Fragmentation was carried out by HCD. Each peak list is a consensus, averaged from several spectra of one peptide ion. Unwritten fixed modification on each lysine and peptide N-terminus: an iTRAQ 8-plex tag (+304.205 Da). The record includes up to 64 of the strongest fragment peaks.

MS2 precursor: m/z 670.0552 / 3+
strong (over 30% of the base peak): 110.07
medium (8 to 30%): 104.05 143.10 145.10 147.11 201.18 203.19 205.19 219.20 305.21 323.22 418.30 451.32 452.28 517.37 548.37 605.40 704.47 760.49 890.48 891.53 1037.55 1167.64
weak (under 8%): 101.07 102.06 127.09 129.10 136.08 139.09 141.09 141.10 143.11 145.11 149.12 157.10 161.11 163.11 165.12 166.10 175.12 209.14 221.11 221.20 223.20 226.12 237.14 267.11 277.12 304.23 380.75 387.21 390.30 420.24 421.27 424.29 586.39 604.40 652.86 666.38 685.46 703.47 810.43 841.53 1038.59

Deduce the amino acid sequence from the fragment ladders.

At charge 3+, a precursor m/z of 670.0552 gives a neutral mass of 2007.144 Da.

y-ion ladder, read starting at the C-terminus, from H2O plus a proton (19.018):
y1 451.32: +432.30 = K(+304.21)
y2 548.37: +97.05 = P
y3 605.40: +57.03 = G
y4 704.47: +99.07 = V
y5 841.53: +137.06 = H
Last y ion to whole peptide (MH+): 1166.62 = residues left unassigned

b series from the N-terminal end, starting value H+ (1.007):
b1 418.30: +417.29 = L/I with the terminal +304.21
b2 517.37: +99.07 = V
b3 604.40: +87.03 = S
b4 703.47: +99.07 = V
b5 760.49: +57.02 = G
b6 891.53: +131.04 = M
b8 1167.64: +276.11 = a gap that could be E + F

These steps get as far as LVSVGM[gap 276.11]HVGPK, leaving the gaps open. Mass does not tell L from I, so L stands for either.

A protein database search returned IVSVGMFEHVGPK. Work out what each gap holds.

276.11 = FE (calculated 276.111)
Total: 2007.144 Da calculated, 2007.144 Da from the precursor.

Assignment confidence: high
Marked peaks:
102.06 → Imm-E
104.05 → Imm-M
110.07 → Imm-H
129.10 → int VG-28
157.10 → int VG
209.14 → int HV-28
237.14 → int HV
267.11 → int EH
277.12 → int FE
305.21 → tag ion
390.30 → a1
418.30 → b1
421.27 → y5^2+
451.32 → y1
517.37 → b2
548.37 → y2
586.39 → b3-18
604.40 → b3
605.40 → y3
652.86 → b9^2+
685.46 → b4-18
703.47 → b4
704.47 → y4
760.49 → b5
841.53 → y5
891.53 → b6
1167.64 → b8